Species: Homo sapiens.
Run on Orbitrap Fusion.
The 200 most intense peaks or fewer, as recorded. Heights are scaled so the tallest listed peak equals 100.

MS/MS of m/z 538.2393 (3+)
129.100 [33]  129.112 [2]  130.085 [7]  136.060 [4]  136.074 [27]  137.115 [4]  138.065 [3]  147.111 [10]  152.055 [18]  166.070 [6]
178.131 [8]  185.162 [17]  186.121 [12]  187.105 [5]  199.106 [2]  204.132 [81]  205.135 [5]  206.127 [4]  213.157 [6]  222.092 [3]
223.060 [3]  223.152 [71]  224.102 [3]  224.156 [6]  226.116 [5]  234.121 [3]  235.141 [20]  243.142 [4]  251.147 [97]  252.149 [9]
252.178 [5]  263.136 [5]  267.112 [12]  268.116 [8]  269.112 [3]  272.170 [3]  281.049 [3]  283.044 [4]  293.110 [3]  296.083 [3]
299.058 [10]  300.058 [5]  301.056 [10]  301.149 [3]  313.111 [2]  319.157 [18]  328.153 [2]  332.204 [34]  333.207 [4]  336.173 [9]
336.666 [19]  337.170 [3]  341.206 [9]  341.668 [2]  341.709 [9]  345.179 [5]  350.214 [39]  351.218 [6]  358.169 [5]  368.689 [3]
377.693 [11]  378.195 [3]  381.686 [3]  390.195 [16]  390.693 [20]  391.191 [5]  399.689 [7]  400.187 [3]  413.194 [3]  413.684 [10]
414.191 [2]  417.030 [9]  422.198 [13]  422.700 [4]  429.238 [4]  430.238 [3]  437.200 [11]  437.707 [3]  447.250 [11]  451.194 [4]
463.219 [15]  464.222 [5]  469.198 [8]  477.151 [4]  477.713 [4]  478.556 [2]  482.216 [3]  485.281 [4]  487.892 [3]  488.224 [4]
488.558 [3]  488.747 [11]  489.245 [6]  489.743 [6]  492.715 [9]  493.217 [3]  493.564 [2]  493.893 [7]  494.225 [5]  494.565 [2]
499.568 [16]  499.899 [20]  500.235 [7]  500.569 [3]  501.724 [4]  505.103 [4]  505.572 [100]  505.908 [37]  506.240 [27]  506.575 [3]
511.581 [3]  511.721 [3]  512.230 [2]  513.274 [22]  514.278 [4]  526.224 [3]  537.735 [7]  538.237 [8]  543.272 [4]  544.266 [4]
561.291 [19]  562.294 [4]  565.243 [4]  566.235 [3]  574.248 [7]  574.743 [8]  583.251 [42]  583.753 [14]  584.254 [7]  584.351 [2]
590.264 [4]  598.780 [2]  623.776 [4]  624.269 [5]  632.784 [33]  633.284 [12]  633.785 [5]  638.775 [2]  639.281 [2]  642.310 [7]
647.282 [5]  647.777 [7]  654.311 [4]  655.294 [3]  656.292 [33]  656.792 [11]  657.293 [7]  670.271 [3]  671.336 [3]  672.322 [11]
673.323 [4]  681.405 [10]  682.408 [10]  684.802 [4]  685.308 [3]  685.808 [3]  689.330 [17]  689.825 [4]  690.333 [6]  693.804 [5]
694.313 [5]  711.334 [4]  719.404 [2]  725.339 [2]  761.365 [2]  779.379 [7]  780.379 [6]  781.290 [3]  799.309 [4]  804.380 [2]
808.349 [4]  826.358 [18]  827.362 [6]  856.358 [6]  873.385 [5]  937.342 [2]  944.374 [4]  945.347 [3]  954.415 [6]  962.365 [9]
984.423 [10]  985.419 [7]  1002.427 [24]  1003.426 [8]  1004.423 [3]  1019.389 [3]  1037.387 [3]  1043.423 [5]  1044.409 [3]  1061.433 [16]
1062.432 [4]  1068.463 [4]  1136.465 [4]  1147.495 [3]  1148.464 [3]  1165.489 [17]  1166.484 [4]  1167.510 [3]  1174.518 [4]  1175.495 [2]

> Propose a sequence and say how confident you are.
  HLVYES(+79.97)DQNKDGK 99%

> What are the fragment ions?
y1-H2O at 129.10, y1-NH3 at 130.09, immonium Y at 136.07, y1 at 147.11, internal LV-CO at 185.16, y2-H2O at 186.12, y2-NH3 at 187.11, y2 at 204.13, y2 iso1 at 205.14, internal LV at 213.16, a2 at 223.15, a2 iso1 at 224.16, internal VY-CO at 235.14, internal NK at 243.14, b2 at 251.15, b2 iso1 at 252.15, internal VY at 263.14, internal YE at 293.11, y3-H2O at 301.15, y3 at 319.16, b3-H2O at 332.20, b3-H2O iso1 at 333.21, y6-H2O^2 at 336.17, y6-NH3^2 at 336.67, y6-NH3^2 iso1 at 337.17, y6^2 at 345.18, b3 at 350.21, b3 iso1 at 351.22, internal NKD at 358.17, b7-H3PO4^2 at 413.68, b7-H3PO4^2 iso1 at 414.19, y4-H2O at 429.24, y8-H3PO4^2 at 437.20, y8-H3PO4^2 iso1 at 437.71, y4 at 447.25, b8-H3PO4^2 at 477.71, a4 at 485.28, y9-H3PO4^2 at 501.72, prec-H3PO4^3 at 505.57, prec-H3PO4^3 iso1 at 505.91, prec-H3PO4^3 iso2 at 506.24, prec-H3PO4^3 iso3 at 506.58, b4 at 513.27, b4 iso1 at 514.28, prec^3 at 538.24, y5-NH3 at 544.27, y5 at 561.29, y5 iso1 at 562.29, y10-H3PO4^2 at 583.25, y10-H3PO4^2 iso1 at 583.75, y10-H3PO4^2 iso2 at 584.25, b10-H3PO4^2 at 598.78, y11-H3PO4^2 at 632.78, y11-H3PO4^2 iso1 at 633.28, y11-H3PO4^2 iso2 at 633.79, b5 at 642.31, b11-H3PO4^2 at 656.29, b11-H3PO4^2 iso1 at 656.79, b11-H3PO4^2 iso2 at 657.29, y6-H2O at 671.34, y6-NH3 at 672.32, y6-NH3 iso1 at 673.32, b12-H3PO4^2 at 684.80, b12-H3PO4^2 iso1 at 685.31, b12-H3PO4^2 iso2 at 685.81, y12-H3PO4^2 at 689.33, y12-H3PO4^2 iso1 at 689.83, y12-H3PO4^2 iso2 at 690.33, b6-H3PO4 at 711.33, y7 at 804.38, b7-H3PO4 at 826.36, b7-H3PO4 iso1 at 827.36, b8-H3PO4 at 954.42, y9-H3PO4 at 1002.43, y9-H3PO4 iso1 at 1003.43, y9-H3PO4 iso2 at 1004.42, b9-H3PO4 at 1068.46, y10-H3PO4 at 1165.49, y10-H3PO4 iso1 at 1166.48

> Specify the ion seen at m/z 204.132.
It is y2 at m/z 204.132: the last 2 residues (GK), charge 1+.